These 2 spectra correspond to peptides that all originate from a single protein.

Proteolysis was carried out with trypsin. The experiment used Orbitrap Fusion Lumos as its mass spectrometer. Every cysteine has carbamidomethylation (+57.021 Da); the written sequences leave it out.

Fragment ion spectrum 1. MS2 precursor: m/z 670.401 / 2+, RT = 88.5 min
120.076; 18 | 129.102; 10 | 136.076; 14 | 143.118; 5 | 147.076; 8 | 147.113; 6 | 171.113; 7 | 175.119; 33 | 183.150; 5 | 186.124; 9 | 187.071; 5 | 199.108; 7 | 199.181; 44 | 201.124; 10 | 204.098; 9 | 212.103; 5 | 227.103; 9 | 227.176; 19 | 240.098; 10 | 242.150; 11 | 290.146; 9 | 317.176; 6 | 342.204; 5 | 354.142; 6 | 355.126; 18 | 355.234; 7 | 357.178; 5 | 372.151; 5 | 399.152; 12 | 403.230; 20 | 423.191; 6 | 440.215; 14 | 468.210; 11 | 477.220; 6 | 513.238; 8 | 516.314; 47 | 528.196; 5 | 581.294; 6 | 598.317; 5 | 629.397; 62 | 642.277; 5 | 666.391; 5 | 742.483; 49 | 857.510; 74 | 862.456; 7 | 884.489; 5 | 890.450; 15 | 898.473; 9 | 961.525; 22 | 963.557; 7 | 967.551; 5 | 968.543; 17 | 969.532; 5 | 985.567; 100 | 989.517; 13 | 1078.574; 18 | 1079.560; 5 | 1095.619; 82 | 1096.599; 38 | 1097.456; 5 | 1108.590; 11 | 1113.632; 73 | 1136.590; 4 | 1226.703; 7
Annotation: y(1) +R (175.119), y(2) +D (290.146), y(3) +L (403.230), y(4) +L (516.314), y(5) +I (629.397), y(6) +I (742.483), y(7) +D (857.510), y(8) +Q (985.567), y(9) +Q (1113.632), y(10) +L (1226.703), b(2) +LL (227.176), b(3) +Q (355.234), b(5) +QD (598.317), y(8)-H2O (967.551), y(8)-NH3 (968.543), y(9)-H2O (1095.619), y(9)-NH3 (1096.599), b(5)-NH3 (581.294), a(2) (199.181), internal-LQ (242.150), internal-DII (342.204), internal-QDI (357.178), internal-QQD (372.151)
Candidates, best first: {"LLQQDIILLDR": "secure, 99%"}

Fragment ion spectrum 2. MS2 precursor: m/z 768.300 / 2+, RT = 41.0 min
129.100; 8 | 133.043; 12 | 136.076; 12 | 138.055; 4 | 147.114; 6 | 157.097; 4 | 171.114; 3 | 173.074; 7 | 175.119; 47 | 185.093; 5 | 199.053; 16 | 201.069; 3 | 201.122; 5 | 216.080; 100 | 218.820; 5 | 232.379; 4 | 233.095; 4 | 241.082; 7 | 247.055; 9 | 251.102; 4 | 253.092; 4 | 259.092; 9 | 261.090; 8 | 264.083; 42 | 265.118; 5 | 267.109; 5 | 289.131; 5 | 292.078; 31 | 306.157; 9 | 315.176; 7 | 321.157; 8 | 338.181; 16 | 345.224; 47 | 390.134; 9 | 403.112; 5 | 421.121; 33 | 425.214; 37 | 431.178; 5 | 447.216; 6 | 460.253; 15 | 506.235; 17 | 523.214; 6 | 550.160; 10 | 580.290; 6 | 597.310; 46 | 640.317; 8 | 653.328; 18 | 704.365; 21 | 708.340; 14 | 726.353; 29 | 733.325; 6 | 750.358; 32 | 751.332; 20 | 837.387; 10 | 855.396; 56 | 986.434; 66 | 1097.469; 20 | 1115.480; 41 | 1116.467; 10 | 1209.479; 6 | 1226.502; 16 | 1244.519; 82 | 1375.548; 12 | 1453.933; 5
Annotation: y(1) +R (175.119), y(3) +AV (345.224), y(4) +D (460.253), y(5) +H (597.310), y(6) +E (726.353), y(7) +E (855.396), y(8) +M (986.434), y(9) +E (1115.480), y(10) +E (1244.519), b(2) +CM (292.078), b(3) +E (421.121), b(4) +E (550.160), y(6)-H2O (708.340), y(7)-H2O (837.387), y(9)-H2O (1097.469), y(10)-H2O (1226.502), b(3)-H2O (403.112), a(1) (133.043), a(2) (264.083), internal-AV (171.114), internal-ME-CO (233.095), internal-EE-H2O (241.082), internal-HD (253.092), internal-EE (259.092), internal-ME (261.090), internal-EH (267.109), internal-MEE (390.134)
Candidates, best first: {"CMEEMEEHDAVR": "secure, 99%"}

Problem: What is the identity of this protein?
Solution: Armadillo repeat-containing domain-containing protein (g.29962, A0A1B6G3K0, Cuerna arida).

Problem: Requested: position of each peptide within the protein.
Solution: LLQQDIILLDR (158-168), CMEEMEEHDAVR (269-280).

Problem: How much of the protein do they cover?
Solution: Coverage: 23 of 488 residues, 5%.